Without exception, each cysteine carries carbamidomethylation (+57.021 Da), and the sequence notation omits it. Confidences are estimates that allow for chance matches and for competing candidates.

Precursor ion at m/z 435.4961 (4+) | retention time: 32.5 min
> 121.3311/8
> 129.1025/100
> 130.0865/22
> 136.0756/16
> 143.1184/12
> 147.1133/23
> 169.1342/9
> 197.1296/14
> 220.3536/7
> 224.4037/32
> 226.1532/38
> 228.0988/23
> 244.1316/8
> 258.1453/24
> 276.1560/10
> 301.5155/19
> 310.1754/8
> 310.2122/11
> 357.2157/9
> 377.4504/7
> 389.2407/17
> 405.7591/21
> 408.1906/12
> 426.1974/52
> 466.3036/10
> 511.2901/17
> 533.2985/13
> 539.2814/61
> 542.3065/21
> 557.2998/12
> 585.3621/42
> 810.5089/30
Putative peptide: EAKDLVDGTPKPVLEK
How sure: probable
Modified residues: none; Chemical formula: C77H131N19O26; Calculated mass: 1737.9513 Da; Precursor mass error: +2.3 ppm; Explained intensity: 71%; Cleavages seen: 7 of 15; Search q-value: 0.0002; Protein: Large ribosomal subunit protein bL12 (rplL, A0ABY6I9Y2); Residues: 89-104; Order not fixed by the main ion series: E1-L5, D7-T9, P10-K11, P12-V13
Peaks accounted for: 147.1133 (y1) | 276.1560 (y2) | 389.2407 (y3) | 585.3621 (y5) | 810.5089 (y7) | 405.7591 (y7++) | 542.3065 (y10++) | 557.2998 (b5) | 129.1025 (y1-H2O) | 130.0865 (y1-NH3) | 258.1453 (y2-H2O) | 533.2985 (y10-H2O++) | 426.1974 (b4-H2O) | 539.2814 (b5-H2O) | 169.1342 (PV-CO internal) | 197.1296 (PV internal) | 244.1316 (KD internal) | 310.2122 (PVL internal) | 357.2157 (KDL internal)

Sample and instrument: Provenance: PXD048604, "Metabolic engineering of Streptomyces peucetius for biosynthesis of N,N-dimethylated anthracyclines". Species of origin: Streptomyces peucetius subsp. caesius. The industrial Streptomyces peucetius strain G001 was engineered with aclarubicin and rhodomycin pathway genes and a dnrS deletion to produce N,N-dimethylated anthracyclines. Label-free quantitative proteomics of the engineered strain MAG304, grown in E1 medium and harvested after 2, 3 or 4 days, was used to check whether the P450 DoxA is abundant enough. enzyme=trypsin. Precursors were fragmented using HCD; instrument: Q Exactive HF.